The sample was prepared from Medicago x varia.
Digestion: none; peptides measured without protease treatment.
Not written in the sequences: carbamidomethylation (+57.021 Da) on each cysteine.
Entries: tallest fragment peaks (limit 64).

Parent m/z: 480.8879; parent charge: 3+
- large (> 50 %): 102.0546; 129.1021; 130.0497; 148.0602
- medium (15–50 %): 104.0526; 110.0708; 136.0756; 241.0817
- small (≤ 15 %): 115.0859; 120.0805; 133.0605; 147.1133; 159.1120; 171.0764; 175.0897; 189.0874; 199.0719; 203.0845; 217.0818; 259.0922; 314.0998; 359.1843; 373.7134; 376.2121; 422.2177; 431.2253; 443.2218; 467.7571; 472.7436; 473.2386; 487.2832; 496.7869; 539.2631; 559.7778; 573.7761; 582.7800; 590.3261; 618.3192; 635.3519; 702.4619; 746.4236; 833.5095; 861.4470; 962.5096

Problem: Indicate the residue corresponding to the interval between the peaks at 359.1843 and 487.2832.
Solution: The spacing comes out at 128.0989. That corresponds to lysine (K), residue mass 128.0950.

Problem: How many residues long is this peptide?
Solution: It has 12 residues.

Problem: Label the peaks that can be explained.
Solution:
ion	m/z
imm. E	102.0546
imm. M	104.0526
y1-H2O	130.0497
y1	148.0602
a2	175.0897
int DT-CO	189.0874
int DT-H2O	199.0719
b2	203.0845
int DT	217.0818
y2-H2O	259.0922
b3	359.1843
b6^2	373.7134
b7-H2O^2	422.2177
b7^2	431.2253
b8-H2O^2	472.7436
b8-NH3^2	473.2386
b4	487.2832
b9^2	539.2631
b10-H2O^2	573.7761
b10^2	582.7800
a5	590.3261
b5	618.3192
b6	746.4236
b7	861.4470
b8	962.5096

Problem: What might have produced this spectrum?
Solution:
  MARKMKDTDSEE (0.99)

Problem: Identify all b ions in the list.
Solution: b2, b3, b4, b5, b6, b7, b8, b9 and b10.

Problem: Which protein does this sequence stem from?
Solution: Calmodulin (CAL1, P17928, Medicago sativa), residues 73 to 84 (other genes whose proteins hold it: 5).

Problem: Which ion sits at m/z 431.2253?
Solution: The signal at m/z 431.2253 is annotated b7^2: the first 7 residues (MARKMKD), charge 2+.

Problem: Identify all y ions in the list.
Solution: y1.